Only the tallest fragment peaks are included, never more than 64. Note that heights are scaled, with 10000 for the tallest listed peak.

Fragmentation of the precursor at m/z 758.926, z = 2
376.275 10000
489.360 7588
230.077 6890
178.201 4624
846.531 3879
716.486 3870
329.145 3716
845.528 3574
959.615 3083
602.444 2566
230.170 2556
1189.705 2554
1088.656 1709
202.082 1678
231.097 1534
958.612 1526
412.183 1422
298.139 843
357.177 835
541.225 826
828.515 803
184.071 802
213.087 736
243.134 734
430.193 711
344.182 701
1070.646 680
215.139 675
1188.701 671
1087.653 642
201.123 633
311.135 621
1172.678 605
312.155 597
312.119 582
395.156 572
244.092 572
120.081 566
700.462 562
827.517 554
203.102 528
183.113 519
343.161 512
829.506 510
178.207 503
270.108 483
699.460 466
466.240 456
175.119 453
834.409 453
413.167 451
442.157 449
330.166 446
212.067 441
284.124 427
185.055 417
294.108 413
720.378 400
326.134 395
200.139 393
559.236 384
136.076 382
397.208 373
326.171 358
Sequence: NDVTELENLIK[TMT6plex] (high, 99%)
Theoretical neutral mass: 1515.8347 Da
Matched intensity: 73%
Backbone bonds with an ion: 9 of 10
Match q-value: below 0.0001
Protein's organism: Mus musculus
Precursor neutral mass: 1515.837 Da
Order not shown by the fragments: N1-D2
Interpreted peaks: 376.28 [y1]; 489.36 [y2]; 230.08 [b2]; 846.53 [y5 isotope]; 716.49 [y4]; 329.15 [b3]; 845.53 [y5]; 602.44 [y3]; 230.17 [whole tag]; 202.08 [a2]; 231.10 [int(TE)]; 958.61 [y6]; 412.18 [b4-H2O]; 357.18 [int(LEN)]; 541.23 [b5-H2O]; 213.09 [int(TE-H2O)]; 243.13 [int(EL)]; 430.19 [b4]; 344.18 [int(TEL)]; 215.14 [int(EL-CO)]; 1188.70 [y8]; 1087.65 [y7]; 201.12 [int(VT)]; 311.14 [b3-H2O]; 312.16 [int(VTE-H2O)]; 312.12 [b3-NH3]; 244.09 [int(EN)]; 827.52 [y5-H2O]; 203.10 [int(TE-CO)]; 183.11 [int(VT-H2O)]; 699.46 [y4-NH3]; 413.17 [b4-NH3]; 330.17 [int(VTE)]; 212.07 [b2-H2O]; 559.24 [b5]; 326.17 [int(TEL-H2O)]

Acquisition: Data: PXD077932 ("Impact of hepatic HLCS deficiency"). Material from Mus musculus was analysed. Sample details: run type: fraction series; material: liver; genotype: Hlcs floxed; time: 24 h fasted; tmt mix: eGFP-injected control and iCre-injected Hlcs liver knockout; fraction: 20. Proteins were proteolysed with trypsin. Mass spectrometer Orbitrap Fusion Lumos, fragmentation HCD.